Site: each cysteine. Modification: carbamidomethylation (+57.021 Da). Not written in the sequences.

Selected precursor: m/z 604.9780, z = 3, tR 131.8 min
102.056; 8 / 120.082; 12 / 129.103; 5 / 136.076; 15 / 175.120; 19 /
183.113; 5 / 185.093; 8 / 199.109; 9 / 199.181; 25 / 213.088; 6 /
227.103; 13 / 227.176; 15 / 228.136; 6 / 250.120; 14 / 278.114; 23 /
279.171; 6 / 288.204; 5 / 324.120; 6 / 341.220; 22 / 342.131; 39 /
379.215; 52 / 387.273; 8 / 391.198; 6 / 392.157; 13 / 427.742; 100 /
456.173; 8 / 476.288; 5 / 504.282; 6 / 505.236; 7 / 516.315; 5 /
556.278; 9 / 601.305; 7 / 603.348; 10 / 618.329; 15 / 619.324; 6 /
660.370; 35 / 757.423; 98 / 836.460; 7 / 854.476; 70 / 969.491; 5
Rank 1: LLNYNPEDPPGSEVLR
P(correct): 99%
PTMs: none | Elemental formula: C80H125N21O27 | Share of listed intensity explained: 92% | Bonds covered: 12 of 15 | Taxon: Homo sapiens | Observed mass: 1811.912 Da | Residues whose order the peaks leave open: P6-D8
Peak labels:
m/z 102.056: imm(E)
m/z 136.076: imm(Y)
m/z 175.120: y1+
m/z 185.093: internal DP-CO
m/z 199.109: internal PE-CO
m/z 199.181: a2+
m/z 213.088: internal DP
m/z 227.103: internal PE
m/z 227.176: b2+
m/z 228.136: internal LN
m/z 250.120: internal NY-CO
m/z 278.114: internal NY
m/z 288.204: y2+
m/z 324.120: internal PED-H2O
m/z 341.220: b3+
m/z 342.131: internal PED
m/z 379.215: y7++
m/z 387.273: y3+
m/z 391.198: internal LNY
m/z 392.157: internal NYN
m/z 427.742: y8++
m/z 456.173: internal NPED
m/z 476.288: a4+
m/z 504.282: b4+
m/z 516.315: y4+
m/z 601.305: b5-NH3+
m/z 603.348: y5+
m/z 618.329: b5+
m/z 660.370: y6+
m/z 757.423: y7+
m/z 836.460: y8-H2O+
m/z 854.476: y8+

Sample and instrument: The material is from Homo sapiens. Sample conditions: method: Q Exactive, LC-MS/MS. The protein sample was treated with trypsin for digestion. Peptides were fragmented with HCD.